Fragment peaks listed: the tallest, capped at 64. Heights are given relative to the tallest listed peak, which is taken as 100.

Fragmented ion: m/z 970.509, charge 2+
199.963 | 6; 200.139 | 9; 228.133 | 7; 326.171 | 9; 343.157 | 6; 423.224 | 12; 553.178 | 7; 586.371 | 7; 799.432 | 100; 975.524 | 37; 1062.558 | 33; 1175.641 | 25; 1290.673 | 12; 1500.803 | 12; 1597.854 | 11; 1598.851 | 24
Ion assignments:
586.371  y_5
975.524  y_8
1175.641  y_10
1290.673  y_11
1500.803  y_13
1597.854  y_14
799.432  y_14++
228.133  b_2
343.157  b_3
1062.558  b_10
200.139  a_2
326.171  internal LDP
423.224  internal LDPP
Assignment: NLDPPLDLSPYEGIQLR (0.99)
PTMs: none
Elemental formula: C87H138N22O28
Calculated monoisotopic mass: 1939.0051 Da
Intensity explained: 88%
Source protein: NADH:ubiquinone oxidoreductase intermediate-associated protein 30 domain-containing protein (CHLRE_05g244800v5, A0A2K3DSB1)
Position in protein: 336-352
Species: Chlamydomonas reinhardtii

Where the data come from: Sampled organism(s): Chlamydomonas reinhardtii. Proteins were cut into peptides with trypsin. Which instrument? Orbitrap Fusion.